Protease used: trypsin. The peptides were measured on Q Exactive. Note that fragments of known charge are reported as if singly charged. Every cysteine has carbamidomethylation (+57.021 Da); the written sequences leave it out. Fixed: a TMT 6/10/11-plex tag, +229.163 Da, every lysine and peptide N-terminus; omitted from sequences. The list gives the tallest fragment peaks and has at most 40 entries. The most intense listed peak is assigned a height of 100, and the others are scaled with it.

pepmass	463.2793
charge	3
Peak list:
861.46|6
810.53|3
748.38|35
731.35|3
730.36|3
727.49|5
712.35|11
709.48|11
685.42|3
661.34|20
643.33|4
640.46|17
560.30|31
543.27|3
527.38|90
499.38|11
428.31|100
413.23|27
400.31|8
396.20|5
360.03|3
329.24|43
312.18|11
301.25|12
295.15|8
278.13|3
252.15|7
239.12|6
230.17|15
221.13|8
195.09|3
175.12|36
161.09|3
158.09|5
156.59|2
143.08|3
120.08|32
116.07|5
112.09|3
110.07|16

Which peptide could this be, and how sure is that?
VVVLSTFTHR, very high, 99%

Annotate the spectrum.
175.12 y1 | 312.18 y2 | 156.59 y2++ | 413.23 y3 | 560.30 y4 | 661.34 y5 | 748.38 y6 | 861.46 y7 | 329.24 b1 | 428.31 b2 | 527.38 b3 | 640.46 b4 | 727.49 b5 | 158.09 y1-NH3 | 295.15 y2-NH3 | 396.20 y3-NH3 | 543.27 y4-NH3 | 643.33 y5-H2O | 730.36 y6-H2O | 731.35 y6-NH3 | 709.48 b5-H2O | 810.53 b6-H2O | 301.25 a1 | 400.31 a2 | 499.38 a3 | 239.12 internal TH | 110.07 immonium H | 112.09 immonium R-NH3 | 120.08 immonium F | 230.17 cleaved tag

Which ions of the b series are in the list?
b1, b2, b3, b4 and b5.